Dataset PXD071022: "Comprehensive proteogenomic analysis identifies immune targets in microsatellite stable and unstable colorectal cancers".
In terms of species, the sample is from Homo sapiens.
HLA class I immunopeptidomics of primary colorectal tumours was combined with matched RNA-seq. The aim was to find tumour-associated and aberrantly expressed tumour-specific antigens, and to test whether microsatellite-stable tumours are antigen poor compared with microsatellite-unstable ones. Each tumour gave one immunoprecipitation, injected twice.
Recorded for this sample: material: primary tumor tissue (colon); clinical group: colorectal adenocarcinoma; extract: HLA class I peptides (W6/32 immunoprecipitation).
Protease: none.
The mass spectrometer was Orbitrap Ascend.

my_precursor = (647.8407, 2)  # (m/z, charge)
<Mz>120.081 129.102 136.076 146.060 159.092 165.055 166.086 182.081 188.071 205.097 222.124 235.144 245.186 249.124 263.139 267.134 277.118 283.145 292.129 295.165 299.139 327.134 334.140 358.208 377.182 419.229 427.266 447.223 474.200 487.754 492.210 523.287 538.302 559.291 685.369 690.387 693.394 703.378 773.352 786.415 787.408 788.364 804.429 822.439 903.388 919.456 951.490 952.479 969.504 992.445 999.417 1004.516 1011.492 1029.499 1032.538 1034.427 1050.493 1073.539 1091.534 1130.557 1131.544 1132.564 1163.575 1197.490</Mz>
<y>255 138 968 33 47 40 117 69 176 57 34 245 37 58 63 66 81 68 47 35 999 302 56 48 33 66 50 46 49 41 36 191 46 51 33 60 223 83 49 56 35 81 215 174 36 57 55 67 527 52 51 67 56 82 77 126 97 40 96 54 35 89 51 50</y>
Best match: VYNDIGKEMLL, high
PTMs: none
Chemical formula: C58H95N13O18S
Theoretical neutral mass: 1293.6639 Da
Explained intensity: 24%
Backbone bonds with an ion: 7 of 10
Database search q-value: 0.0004
Protein's organism: Homo sapiens
Precursor neutral mass: 1293.667 Da
Annotation: 136.076: imm Y, 235.144: a2, 245.186: y2, 263.139: b2, 377.182: b3, 474.200: b4-H2O, 492.210: b4, 690.387: y6, 919.456: b8, 1032.538: y9, 1050.493: b9, 1163.575: b10
Likely interfering peptide: YYFEGIKQTF, 2+, precursor 648.32. Ions: 166.086: y1, 267.134: y2, 327.134: b2, 523.287: y4, 693.394: y6, 773.352: b6, 822.439: y7, 969.504: y8, 1029.499: b8, 1130.557: b9, 1132.564: y9